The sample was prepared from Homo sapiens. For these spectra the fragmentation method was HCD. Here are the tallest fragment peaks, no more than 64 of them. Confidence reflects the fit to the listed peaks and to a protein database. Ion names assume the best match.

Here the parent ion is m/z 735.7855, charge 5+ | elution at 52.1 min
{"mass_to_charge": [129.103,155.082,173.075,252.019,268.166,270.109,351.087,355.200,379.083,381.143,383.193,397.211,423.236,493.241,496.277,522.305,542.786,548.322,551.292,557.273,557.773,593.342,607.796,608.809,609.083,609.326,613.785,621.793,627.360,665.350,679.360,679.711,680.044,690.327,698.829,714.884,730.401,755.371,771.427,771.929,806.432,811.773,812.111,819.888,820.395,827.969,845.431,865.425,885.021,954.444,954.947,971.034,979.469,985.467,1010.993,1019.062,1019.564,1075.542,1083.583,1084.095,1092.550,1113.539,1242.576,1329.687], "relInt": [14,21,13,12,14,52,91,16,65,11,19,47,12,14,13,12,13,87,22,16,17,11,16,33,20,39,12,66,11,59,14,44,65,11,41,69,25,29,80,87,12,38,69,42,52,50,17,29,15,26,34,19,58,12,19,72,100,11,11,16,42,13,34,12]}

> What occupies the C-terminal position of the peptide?
The residue is arginine (R).

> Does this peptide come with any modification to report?
No, nothing to report.

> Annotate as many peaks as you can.
423.236 y3, 522.305 y4, 593.342 y5, 730.401 y6, 845.431 y7, 551.292 y9++, 608.809 y10++, 1329.687 y11, 665.350 y11++, 714.884 y12++, 771.427 y13++, 827.969 y14++, 1019.062 y18++, 679.711 y18+++, 1083.583 y19++, 811.773 y22+++, 627.360 b5, 985.467 b9, 493.241 b9++, 1113.539 b10, 557.273 b10++, 1242.576 b11, 621.793 b11++, 698.829 b13++, 755.371 b14++, 819.888 b15++, 954.444 b18++, 1010.993 b19++, 542.786 y9-NH3++, 155.082 int(PG), 268.166 int(PGL), 270.109 int(PGD), 383.193 int(PGDI), 397.211 int(EPGL), 496.277 int(PGDII), 557.773 b10++ M+1, 680.044 y18+++ M+1, 771.929 y13++ M+1, 812.111 y22+++ M+1, 820.395 b15++ M+1, 954.947 b18++ M+1, 1019.564 y18++ M+1

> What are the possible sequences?
KITFHGEGDQEPGLEPGDIIIVLDQKDHAVFTR
Confidence: firm